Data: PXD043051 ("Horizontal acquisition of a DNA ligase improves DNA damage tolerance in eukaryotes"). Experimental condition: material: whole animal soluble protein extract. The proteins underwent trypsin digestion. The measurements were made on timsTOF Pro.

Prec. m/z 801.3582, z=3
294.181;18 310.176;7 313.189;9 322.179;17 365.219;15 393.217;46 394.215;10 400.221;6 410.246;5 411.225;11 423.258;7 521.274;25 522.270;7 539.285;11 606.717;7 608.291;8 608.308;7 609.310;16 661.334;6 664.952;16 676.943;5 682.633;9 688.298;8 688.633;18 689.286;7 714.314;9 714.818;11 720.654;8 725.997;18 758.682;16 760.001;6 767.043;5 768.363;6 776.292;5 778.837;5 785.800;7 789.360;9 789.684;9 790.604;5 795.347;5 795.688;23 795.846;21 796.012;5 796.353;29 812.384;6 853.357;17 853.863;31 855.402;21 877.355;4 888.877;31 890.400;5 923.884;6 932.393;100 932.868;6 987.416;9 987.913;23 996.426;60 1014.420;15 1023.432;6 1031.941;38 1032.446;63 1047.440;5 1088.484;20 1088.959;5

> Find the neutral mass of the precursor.
Take the m/z, subtract 1.00728, multiply what remains by 3, and you get 2401.053 Da.

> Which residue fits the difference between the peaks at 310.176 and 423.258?
The step is 113.082; leucine or isoleucine (L/I) has residue mass 113.084 and matches it.

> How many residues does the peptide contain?
Residues: 21.

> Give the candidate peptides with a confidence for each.
EPIAQSADYGRDEDSC(cam)NALYK
Confidence: high

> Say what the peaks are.
mz,ion
310.176,y2
313.189,int IAQ
322.179,b3-H2O
393.217,b4-H2O
400.221,int IAQS
411.225,b4
423.258,y3
521.274,b5-H2O
539.285,b5
608.308,b6-H2O
688.298,y18+++
688.633,y18+++ 13C
714.314,y12++
714.818,y12++ 13C
768.363,y6
795.347,precursor-H2O+++
795.688,precursor-NH3+++
795.846,y13++
796.353,y13++ 13C
812.384,b8
853.357,y14++
853.863,y14++ 13C
855.402,y7
888.877,y15++
923.884,y16-NH3++
932.393,y16++
987.416,y17-H2O++
987.913,y17-NH3++
996.426,y17++
1023.432,y18-NH3++
1031.941,y18++
1032.446,y18++ 13C
1088.484,y19++